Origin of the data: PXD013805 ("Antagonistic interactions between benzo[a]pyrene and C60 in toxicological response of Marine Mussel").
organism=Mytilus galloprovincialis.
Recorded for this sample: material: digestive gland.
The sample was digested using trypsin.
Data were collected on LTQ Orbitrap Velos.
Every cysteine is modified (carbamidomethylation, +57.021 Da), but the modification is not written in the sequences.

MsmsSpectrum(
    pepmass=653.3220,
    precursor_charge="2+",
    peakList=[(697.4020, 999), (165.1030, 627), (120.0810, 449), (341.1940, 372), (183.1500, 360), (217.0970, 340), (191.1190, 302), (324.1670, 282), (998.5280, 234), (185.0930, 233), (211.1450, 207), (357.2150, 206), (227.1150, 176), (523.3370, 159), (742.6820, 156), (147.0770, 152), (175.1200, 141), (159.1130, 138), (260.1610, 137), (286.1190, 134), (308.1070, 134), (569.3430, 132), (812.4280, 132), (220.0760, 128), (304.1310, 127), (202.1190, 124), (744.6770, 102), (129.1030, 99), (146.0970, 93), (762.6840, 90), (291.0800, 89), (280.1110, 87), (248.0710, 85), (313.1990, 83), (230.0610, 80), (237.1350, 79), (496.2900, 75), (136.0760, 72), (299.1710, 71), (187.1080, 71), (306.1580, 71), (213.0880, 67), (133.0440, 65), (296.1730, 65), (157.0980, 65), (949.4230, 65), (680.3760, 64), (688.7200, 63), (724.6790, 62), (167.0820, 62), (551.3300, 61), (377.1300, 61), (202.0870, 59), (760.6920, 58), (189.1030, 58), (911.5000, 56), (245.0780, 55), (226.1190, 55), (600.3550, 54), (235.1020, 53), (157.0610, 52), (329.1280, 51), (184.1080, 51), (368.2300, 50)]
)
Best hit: FCSVDPSRPLQ
Confidence in the match: 0.99
Modifications: only the fixed ones
Chemical formula: C56H88N16O18S
Protein: Link domain-containing protein (MGAL_10B058414, A0A8B6BRW7)
Protein positions: 927-937
Protein's organism: Mytilus galloprovincialis
Neutral mass: 1304.629 Da
Ion assignments:
mz,ion
697.4020,y6
120.0810,imm. F
341.1940,internal-PSR
998.5280,y9
357.2150,y3
147.0770,y1
260.1610,y2
308.1070,b2
812.4280,y7
280.1110,a2
496.2900,y4-NH3
133.0440,imm. C(cam)
949.4230,b8
680.3760,y6-NH3
551.3300,internal-PSRPL
377.1300,b3-H2O
911.5000,y8
600.3550,y5